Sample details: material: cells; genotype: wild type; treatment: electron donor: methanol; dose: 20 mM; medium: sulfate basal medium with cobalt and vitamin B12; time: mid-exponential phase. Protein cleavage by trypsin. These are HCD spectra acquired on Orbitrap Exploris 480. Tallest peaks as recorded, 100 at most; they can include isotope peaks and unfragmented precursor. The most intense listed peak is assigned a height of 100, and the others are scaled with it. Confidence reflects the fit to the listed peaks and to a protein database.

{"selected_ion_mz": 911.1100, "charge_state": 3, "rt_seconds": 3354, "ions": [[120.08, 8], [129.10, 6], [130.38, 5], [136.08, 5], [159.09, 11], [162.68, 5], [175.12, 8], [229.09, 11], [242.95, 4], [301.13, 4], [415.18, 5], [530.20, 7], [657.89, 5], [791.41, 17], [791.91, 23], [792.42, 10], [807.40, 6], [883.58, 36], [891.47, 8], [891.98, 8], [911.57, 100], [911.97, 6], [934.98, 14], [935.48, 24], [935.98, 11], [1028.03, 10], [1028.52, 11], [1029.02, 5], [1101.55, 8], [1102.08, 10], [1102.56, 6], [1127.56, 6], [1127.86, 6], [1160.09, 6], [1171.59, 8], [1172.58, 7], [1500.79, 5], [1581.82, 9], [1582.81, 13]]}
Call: NNWDFWSSLPEALHQVTVVMSDR (90%)
PTMs: none
Monoisotopic mass: 2730.2860 Da
Error: +8.1 ppm
Share of listed intensity explained: 45%
Protein match: Catalase (C3Y92_04790, A0A4P6HIF8)
Residues: 159-181
Precursor neutral mass: 2730.308 Da
Ions assigned:
Imm-F 120.08
Imm-W 159.09
y1 175.12
b2 229.09
b3 415.18
b4 530.20
y14^2+ 791.41
y14^2+ 13C 791.91
y14^2+ 13C2 792.42
y7 807.40
y16^2+ 891.47
y17^2+ 934.98
y17^2+ 13C 935.48
y17^2+ 13C2 935.98
y18^2+ 1028.03
y19^2+ 1101.55
y10 1171.59
y10 13C 1172.58
y14 1581.82